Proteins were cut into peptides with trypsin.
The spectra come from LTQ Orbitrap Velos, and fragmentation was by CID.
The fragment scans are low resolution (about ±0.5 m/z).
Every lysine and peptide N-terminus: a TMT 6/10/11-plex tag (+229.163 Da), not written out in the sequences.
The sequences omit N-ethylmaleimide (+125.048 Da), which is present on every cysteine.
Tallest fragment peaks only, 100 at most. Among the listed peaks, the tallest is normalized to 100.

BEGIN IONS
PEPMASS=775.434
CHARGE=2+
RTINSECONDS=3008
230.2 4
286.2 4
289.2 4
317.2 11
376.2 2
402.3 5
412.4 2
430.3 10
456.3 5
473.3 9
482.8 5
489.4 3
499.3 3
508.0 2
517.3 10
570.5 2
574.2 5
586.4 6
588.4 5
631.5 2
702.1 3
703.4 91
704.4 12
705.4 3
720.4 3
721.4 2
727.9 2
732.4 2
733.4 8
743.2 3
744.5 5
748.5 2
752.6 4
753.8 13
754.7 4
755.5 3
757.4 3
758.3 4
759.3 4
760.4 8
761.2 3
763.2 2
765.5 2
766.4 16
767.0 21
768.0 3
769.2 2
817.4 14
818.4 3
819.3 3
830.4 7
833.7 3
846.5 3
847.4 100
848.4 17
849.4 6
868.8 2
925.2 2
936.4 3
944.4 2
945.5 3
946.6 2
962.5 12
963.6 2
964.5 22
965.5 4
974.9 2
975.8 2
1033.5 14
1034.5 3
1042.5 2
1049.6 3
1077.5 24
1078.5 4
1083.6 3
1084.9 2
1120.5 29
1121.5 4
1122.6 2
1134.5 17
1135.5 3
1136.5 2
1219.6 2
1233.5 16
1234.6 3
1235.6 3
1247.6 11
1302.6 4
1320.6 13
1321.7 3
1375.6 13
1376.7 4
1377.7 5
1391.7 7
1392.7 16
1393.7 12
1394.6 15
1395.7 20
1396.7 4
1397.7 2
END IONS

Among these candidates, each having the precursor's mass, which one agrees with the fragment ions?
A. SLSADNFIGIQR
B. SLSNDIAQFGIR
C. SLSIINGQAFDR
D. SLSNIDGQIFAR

Candidate A: SLSADNFIGIQR. Matches among the b and y ions: 19 for A, 9 for B, 10 for C and 9 for D.

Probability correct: 99%
Interpreted peaks:
* 286.2 = y2-NH3
* 289.2 = a1
* 317.2 = b1
* 402.3 = a2
* 412.4 = b2-H2O
* 430.3 = b2
* 456.3 = y4-NH3
* 473.3 = y4
* 499.3 = b3-H2O
* 517.3 = b3
* 586.4 = y5
* 588.4 = b4
* 703.4 = b5
* 704.4 = b5 isotope
* 733.4 = y6
* 766.4 = precursor-H2O^2+
* 817.4 = b6
* 818.4 = b6 isotope
* 830.4 = y7-NH3
* 847.4 = y7
* 848.4 = y7 isotope
* 936.4 = a7
* 944.4 = y8-H2O
* 945.5 = y8-NH3
* 962.5 = y8
* 963.6 = y8 isotope
* 964.5 = b7
* 965.5 = b7 isotope
* 1033.5 = y9
* 1034.5 = y9 isotope
* 1077.5 = b8
* 1078.5 = b8 isotope
* 1120.5 = y10
* 1121.5 = y10 isotope
* 1134.5 = b9
* 1135.5 = b9 isotope
* 1219.6 = a10
* 1233.5 = y11
* 1234.6 = y11 isotope
* 1247.6 = b10
* 1375.6 = b11
* 1376.7 = b11 isotope